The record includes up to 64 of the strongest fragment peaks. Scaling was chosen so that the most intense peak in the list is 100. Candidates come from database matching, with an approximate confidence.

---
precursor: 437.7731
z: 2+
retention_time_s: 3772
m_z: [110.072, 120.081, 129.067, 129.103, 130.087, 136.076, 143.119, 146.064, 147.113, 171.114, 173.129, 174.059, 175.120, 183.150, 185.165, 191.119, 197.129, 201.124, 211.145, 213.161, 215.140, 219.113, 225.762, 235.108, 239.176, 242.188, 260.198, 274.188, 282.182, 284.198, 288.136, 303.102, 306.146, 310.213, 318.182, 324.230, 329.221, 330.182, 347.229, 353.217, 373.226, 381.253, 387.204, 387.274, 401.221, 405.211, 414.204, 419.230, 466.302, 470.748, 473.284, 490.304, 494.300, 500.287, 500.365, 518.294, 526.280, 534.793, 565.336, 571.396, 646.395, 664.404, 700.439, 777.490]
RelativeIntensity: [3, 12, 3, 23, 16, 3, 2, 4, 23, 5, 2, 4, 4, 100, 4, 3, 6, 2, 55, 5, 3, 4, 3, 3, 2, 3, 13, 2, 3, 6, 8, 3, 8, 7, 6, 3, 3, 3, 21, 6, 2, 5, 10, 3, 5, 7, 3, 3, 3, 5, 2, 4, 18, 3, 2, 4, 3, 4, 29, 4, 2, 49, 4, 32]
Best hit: PLVAFSLK - 99%
Modifications: none
Chemical formula: C43H71N9O10
Monoisotopic mass: 873.5324 Da
Precursor error: -0.8 ppm
Share of listed intensity explained: 81%
Neutral mass: 873.532 Da
Specificity: one end was not made by the enzyme
Order not shown by the fragments: none
Peaks accounted for: 120.081 immonium F, 129.103 y1-H2O, 130.087 y1-NH3, 143.119 int. VA-CO, 147.113 y1, 171.114 int. VA, 173.129 int. SL-CO, 183.150 a2, 185.165 int. LV-CO, 191.119 int. AF-CO, 201.124 int. SL, 211.145 b2, 213.161 int. LV, 219.113 int. AF, 235.108 int. FS, 242.188 y2-H2O, 260.198 y2, 284.198 int. LVA, 288.136 int. AFS-H2O, 306.146 int. AFS, 310.213 b3, 318.182 int. VAF, 329.221 y3-H2O, 347.229 y3, 381.253 b4, 405.211 int. VAFS, 419.230 int. AFSL, 494.300 y4, 565.336 y5, 646.395 y6-H2O, 664.404 y6, 777.490 y7

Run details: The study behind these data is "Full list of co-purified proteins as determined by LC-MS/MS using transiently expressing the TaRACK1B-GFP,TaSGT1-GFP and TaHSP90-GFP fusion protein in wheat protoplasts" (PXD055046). The sample comes from Triticum aestivum. GFP-tagged wheat proteins TaRACK1B, TaSGT1 and TaHSP90 were transiently expressed in wheat protoplasts and immunoprecipitated to identify their co-purifying interacting proteins by LC-MS/MS. Each run holds the pull-down of one bait protein. Recorded for this sample: material: protoplasts; genotype: transient expression of TaSGT1-GFP; treatment: bait TaSGT1-GFP; time: 16 h after transfection; extract: immunoprecipitation eluate. The protease here was trypsin. Method used for fragmentation: HCD.